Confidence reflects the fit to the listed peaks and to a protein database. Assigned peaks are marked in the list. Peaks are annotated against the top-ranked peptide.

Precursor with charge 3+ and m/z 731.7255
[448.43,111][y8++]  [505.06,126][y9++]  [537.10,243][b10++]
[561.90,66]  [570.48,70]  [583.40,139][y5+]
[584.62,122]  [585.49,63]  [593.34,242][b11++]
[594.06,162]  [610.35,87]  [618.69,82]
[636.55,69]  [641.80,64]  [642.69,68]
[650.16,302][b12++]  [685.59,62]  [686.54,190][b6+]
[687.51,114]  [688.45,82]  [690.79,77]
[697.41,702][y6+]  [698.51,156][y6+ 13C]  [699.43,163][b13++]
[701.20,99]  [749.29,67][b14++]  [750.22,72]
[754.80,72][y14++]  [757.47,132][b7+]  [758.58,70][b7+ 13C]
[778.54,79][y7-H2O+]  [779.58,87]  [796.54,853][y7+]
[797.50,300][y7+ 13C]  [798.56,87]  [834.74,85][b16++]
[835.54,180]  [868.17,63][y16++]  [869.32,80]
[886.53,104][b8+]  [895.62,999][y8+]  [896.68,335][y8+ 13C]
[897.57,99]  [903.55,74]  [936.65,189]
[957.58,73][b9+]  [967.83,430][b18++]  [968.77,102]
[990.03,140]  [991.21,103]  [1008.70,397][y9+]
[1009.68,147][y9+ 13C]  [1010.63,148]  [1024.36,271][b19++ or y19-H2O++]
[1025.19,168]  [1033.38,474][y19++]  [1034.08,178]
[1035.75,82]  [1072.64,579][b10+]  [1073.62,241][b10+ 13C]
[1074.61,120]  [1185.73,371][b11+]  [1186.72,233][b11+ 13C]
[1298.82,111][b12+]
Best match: KSD[Carbamidomethyl]ANLAEADIIVVNGHEIK, probability 0.70 / another sequence or form, probability 0.30

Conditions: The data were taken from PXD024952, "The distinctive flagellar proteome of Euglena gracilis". Taxon: Euglena gracilis. Flagella released by ethanol treatment and collected by differential centrifugation; pellicle isolated by sonication and sucrose gradient; whole cell lysate by sonication. Short in-gel SDS-PAGE with tryptic digest; nano LC-MS/MS on Orbitrap Velos Pro. Sample conditions: strain: Z1; medium: Hutner's medium; material: flagellar fraction. For digestion, trypsin was used. Instrument: LTQ Orbitrap Velos (fragmentation by CID). Fragments were measured at unit resolution, so match them within 0.5 m/z.